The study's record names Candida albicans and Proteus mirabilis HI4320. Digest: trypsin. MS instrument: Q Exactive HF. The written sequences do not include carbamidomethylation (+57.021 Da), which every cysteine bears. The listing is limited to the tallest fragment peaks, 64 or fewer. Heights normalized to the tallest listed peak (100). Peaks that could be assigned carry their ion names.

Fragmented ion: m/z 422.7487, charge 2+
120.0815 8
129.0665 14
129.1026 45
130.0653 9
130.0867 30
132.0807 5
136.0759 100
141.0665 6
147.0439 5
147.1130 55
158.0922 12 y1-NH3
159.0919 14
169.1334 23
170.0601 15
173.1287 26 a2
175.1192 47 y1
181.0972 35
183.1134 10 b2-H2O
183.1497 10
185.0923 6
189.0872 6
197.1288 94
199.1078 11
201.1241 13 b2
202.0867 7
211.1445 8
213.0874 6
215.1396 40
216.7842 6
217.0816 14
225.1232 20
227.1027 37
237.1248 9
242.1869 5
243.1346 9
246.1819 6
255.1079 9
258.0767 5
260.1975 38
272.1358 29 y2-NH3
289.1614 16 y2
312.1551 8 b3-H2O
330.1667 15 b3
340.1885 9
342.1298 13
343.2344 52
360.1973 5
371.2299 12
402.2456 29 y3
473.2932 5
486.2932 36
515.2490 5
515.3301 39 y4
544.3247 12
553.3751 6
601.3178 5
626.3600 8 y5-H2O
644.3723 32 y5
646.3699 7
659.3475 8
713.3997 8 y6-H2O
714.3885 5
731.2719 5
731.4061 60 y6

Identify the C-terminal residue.
R, arginine.

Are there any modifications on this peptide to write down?
None.

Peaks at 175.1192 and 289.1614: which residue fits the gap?
Taking the difference yields 114.0422, in agreement with asparagine (N), residue mass 114.0429.

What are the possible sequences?
LSELINR (confidence 99%)